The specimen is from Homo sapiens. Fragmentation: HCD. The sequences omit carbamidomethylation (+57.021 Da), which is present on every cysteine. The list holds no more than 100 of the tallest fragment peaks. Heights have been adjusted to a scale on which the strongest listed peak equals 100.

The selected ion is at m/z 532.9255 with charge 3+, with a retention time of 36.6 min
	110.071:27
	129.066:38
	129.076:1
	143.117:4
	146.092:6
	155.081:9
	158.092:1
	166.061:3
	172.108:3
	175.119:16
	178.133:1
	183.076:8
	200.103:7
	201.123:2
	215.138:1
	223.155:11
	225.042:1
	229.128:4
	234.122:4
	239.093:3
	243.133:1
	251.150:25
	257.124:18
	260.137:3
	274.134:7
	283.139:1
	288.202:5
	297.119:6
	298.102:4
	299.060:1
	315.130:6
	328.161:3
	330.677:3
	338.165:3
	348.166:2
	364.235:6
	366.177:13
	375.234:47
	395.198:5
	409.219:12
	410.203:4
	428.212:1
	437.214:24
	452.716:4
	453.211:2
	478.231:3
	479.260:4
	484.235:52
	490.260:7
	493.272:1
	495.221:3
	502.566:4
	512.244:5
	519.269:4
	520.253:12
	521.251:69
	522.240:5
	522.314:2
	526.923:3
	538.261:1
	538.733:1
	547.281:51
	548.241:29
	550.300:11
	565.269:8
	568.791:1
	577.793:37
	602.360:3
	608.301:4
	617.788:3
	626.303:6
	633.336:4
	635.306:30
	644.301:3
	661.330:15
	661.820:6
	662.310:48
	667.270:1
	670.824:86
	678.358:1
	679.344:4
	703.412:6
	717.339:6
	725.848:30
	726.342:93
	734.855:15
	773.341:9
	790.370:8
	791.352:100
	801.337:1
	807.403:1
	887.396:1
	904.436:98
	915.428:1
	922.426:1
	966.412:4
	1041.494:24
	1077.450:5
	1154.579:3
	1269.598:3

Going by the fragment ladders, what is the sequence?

Given a precursor m/z of 532.9255 and a charge of 3+, the neutral mass equals 1595.755 Da.

Reading from the C-terminal end, the y series starts at water plus a proton (19.018):
y1 175.119: +156.101 = R
y2 288.202: +113.083 = L/I
y3 375.234: +87.032 = S
y4 490.260: +115.026 = D
y5 547.281: +57.021 = G
y6 662.310: +115.029 = D
y7 791.352: +129.042 = E
y8 904.436: +113.084 = L/I
y9 1041.494: +137.058 = H
y10 1154.579: +113.085 = L/I
y11 1269.598: +115.019 = D
From the final y ion to the full peptide (MH+): 327.16 = an open gap

b ladder (N-terminus first), start = proton (1.007):
b? 129.066: +128.059 = maybe Q, or A + G; order not shown
b? 257.124: +128.058 = Q
b? 328.161: +71.037 = A

Partial sequence: [128.059 Da]QADLHLEDGDSLR. Any L could be I.

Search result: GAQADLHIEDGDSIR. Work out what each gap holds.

The gap of 128.059 is GA, calculated 128.059.
Calculated mass 1595.754 Da; observed 1595.755 Da.

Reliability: secure
Explained peaks: {"imm(H)": 110.071, "b(2)": 129.066, "y(1)-NH3": 158.092, "AQ-CO internal": 172.108, "y(1)": 175.119, "AQ internal": 200.103, "SI internal": 201.123, "IE-CO internal": 215.138, "LH-CO internal": 223.155, "a(3)": 229.128, "IE internal": 243.133, "LH internal": 251.150, "b(3)": 257.124, "y(2)": 288.202, "QAD internal": 315.130, "b(4)": 328.161, "b(7)-H2O 2+": 338.165, "LHI internal": 364.235, "DLH internal": 366.177, "y(3)": 375.234, "b(8)-NH3 2+": 395.198, "QADL internal": 428.212, "ADLH internal": 437.214, "DLHI internal": 479.260, "y(4)": 490.260, "HIED internal": 495.221, "y(9)-H2O 2+": 512.244, "y(9) 2+": 521.251, "p-H2O 3+": 526.923, "b(6)-H2O": 538.261, "y(5)": 547.281, "y(10)-H2O 2+": 568.791, "y(10) 2+": 577.793, "y(11)-H2O 2+": 626.303, "y(11) 2+": 635.306, "y(6)-H2O": 644.301, "y(12)-H2O 2+": 661.820, "y(6)": 662.310, "y(12) 2+": 670.824, "y(13)-H2O 2+": 725.848, "y(13)-NH3 2+": 726.342, "y(13) 2+": 734.855, "y(7)-H2O": 773.341, "y(7)": 791.352, "y(8)": 904.436, "y(9)": 1041.494, "y(10)": 1154.579, "y(11)": 1269.598}